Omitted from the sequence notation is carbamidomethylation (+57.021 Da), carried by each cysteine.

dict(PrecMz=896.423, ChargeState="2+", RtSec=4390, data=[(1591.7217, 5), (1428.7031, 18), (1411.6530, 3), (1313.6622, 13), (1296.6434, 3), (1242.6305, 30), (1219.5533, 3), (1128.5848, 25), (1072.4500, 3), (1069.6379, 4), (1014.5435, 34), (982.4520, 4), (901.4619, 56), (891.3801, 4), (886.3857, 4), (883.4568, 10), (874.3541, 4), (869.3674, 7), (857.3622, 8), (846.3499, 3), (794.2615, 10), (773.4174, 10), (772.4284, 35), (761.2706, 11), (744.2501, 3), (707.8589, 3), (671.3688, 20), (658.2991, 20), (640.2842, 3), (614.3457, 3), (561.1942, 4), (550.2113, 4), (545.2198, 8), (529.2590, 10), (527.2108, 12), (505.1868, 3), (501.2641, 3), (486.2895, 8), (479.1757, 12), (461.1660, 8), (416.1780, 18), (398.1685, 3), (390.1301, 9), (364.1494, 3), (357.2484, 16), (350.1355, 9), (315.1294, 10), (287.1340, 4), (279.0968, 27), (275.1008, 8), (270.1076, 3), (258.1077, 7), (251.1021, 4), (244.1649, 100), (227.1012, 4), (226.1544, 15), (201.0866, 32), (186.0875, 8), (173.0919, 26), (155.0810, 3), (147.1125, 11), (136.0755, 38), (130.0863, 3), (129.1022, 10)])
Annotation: 147.1125 y1 | 244.1649 y2 | 357.2484 y3 | 486.2895 y4 | 614.3457 y5 | 671.3688 y6 | 901.4619 y8 | 1014.5435 y9 | 1128.5848 y10 | 1242.6305 y11 | 1313.6622 y12 | 1428.7031 y13 | 201.0866 b2 | 364.1494 b3 | 479.1757 b4 | 550.2113 b5 | 891.3801 b8 | 129.1022 y1-H2O | 130.0863 y1-NH3 | 226.1544 y2-H2O | 883.4568 y8-H2O | 1296.6434 y12-NH3 | 1411.6530 y13-NH3 | 461.1660 b4-H2O | 761.2706 b7-NH3 | 874.3541 b8-NH3 | 173.0919 a2 | 186.0875 int AN | 251.1021 int YD-CO | 258.1077 int QE | 279.0968 int YD | 287.1340 int TGQ | 315.1294 int GQE | 350.1355 int YDA | 416.1780 int ETGQ | 136.0755 imm Y
Best match: AEYDANNLETGQEIPK (prob. 99%)
Mods: none
Formula: C76H118N20O30
Intensity explained: 76%
Protein match: DUOX (MEDL_49121, A0A8S3TS27)
Taxon: Mytilus edulis

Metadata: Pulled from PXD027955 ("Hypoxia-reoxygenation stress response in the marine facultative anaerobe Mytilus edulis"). Organism(s): Mytilus edulis. The sample: material: digestive gland mitochondria; extract: phosphoprotein enrichment; treatment: normoxic control. For digestion, trypsin was used. Spectra from Q Exactive.